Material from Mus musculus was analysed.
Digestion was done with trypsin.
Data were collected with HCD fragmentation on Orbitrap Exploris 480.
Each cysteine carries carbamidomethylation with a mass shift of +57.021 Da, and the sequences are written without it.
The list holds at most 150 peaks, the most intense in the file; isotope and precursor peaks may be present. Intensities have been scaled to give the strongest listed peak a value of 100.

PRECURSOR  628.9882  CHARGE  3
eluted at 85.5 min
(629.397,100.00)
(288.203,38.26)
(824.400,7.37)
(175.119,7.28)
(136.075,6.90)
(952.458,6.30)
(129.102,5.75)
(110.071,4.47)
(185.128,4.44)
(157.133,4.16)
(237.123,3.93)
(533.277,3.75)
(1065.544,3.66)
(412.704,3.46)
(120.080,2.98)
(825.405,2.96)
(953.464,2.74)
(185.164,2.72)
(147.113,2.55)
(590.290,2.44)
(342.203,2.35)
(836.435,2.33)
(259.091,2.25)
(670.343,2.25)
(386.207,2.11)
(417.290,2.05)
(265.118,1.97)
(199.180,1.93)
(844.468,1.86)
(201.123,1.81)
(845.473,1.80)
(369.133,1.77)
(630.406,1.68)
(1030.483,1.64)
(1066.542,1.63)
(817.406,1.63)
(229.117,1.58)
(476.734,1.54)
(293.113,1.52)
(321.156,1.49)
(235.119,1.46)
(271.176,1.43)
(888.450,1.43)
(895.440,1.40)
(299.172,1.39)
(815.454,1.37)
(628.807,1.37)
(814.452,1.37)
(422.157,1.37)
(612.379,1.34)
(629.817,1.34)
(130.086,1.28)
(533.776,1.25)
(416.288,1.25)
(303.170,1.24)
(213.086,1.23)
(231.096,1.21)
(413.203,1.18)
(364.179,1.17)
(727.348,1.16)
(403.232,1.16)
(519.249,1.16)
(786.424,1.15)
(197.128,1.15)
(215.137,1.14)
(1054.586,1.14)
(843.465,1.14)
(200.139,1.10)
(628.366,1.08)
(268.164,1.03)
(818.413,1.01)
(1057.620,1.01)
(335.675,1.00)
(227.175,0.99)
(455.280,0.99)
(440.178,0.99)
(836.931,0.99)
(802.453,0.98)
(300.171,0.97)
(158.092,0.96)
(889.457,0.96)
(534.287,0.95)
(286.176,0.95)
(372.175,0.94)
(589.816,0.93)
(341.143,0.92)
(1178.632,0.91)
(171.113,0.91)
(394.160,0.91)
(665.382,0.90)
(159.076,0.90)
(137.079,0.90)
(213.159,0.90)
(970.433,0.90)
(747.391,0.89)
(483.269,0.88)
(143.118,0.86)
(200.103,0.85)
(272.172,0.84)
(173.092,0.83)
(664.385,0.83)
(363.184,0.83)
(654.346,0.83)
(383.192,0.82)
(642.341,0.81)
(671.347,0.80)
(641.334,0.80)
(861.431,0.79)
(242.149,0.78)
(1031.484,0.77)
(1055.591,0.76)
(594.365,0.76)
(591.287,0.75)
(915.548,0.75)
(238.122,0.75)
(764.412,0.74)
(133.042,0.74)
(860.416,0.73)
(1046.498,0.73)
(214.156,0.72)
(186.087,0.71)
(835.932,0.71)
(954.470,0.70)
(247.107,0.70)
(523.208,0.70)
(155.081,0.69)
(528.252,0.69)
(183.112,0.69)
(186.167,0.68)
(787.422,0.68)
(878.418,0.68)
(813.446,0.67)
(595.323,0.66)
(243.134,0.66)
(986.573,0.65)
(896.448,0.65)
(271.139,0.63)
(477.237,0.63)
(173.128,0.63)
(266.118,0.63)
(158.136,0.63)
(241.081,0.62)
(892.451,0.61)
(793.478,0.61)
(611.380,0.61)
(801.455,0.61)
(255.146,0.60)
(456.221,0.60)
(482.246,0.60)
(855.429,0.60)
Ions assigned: 175.119: y1 +R, 519.249: y4 +SEQ, 590.290: y5 +A, 727.348: y6 +H, 364.179: y6^2, 824.400: y7 +P, 412.704: y7^2, 895.440: y8 +A, 952.458: y9 +G, 476.734: y9^2, 1065.544: y10 +L, 533.277: y10^2, 1178.632: y11 +I, 589.816: y11^2, 185.128: b2 +LA, 286.176: b3 +T, 158.092: y1-17, 878.418: y8-17, 268.164: b3-18, 157.133: a2, 242.149: internal-LGA, 372.175: internal-EEI, 394.160: internal-TYE, 422.157: internal-YEE, 523.208: internal-TYEE, 110.071: imm. H, 136.075: imm. Y, 137.079: imm. Y iso1, 158.136: a2 iso1, 413.203: y7^2 iso1, 477.237: y9^2 iso1, 533.776: y10^2 iso1, 825.405: y7 iso1, 896.448: y8 iso1, 953.464: y9 iso1, 954.470: y9 iso2, 1066.542: y10 iso1
Proposed sequence: LATYEEILGAPHASEQR
Reliability: confident, 99%
Molecular formula: C82H129N23O28
Calculated mass: 1883.9377 Da
Error: +2.7 ppm
Share of listed intensity explained: 24%
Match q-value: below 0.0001
Protein: Neuroblastoma amplified sequence (Nbas, E9Q411)
Location: 694-710
Precursor neutral mass: 1883.943 Da
Stretches of unproven order: L1-A2, Y4-E6, S14-Q16